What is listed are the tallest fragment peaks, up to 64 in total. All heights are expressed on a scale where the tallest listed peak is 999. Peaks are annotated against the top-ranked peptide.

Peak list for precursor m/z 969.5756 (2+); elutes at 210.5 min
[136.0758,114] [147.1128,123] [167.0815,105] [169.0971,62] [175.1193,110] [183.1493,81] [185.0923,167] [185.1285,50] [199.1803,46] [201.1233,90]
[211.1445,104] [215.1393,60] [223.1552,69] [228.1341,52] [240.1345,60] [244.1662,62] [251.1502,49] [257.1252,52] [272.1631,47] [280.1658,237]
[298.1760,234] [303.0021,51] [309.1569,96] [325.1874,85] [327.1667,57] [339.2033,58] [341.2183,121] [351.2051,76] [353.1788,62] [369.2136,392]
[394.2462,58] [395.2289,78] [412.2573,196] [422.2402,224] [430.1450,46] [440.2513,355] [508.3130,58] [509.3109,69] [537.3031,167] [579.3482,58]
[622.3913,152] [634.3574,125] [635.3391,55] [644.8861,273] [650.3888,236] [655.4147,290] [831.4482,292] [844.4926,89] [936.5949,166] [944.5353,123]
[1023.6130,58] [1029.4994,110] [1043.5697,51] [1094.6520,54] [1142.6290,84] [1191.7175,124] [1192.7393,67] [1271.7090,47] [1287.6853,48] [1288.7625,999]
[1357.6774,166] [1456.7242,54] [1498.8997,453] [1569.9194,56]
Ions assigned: 1288.7625 = y13, 1498.8997 = y15, 369.2136 = b4, 440.2513 = b5, 655.4147 = y6, 644.8861 = y13^2, 280.1658 = b3-H2O, 650.3888 = b7, 298.1760 = b3, 422.2402 = b5-H2O, 412.2573 = a5, 185.0923 = b2, 537.3031 = b6, 936.5949 = y9, 622.3913 = a7, 1191.7175 = y12, 147.1128 = y1, 341.2183 = a4, 167.0815 = b2-H2O, 211.1445 = int PL, 201.1233 = int SL, 844.4926 = b9, 183.1493 = int PL-CO, 351.2051 = b4-H2O, 509.3109 = a6, 169.0971 = int AP, 240.1345 = int AAP, 1023.6130 = y10, 339.2033 = int PLQ, 327.1667 = int ASPA, 1094.6520 = y11, 185.1285 = int LA, 272.1631 = int SLA
Suggested sequence: PSLAAPLPPASPALPLQAVK
Posterior probability: 99%
Not ruled out: none in contention
Modified residues: none | Chemical formula: C91H152N22O24 | Calculated monoisotopic mass: 1937.1350 Da | Bonds covered: 12 of 19 | Species: Homo sapiens | Precursor neutral mass: 1937.137 Da

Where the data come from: The sample was prepared from Homo sapiens. Precursors were fragmented using HCD.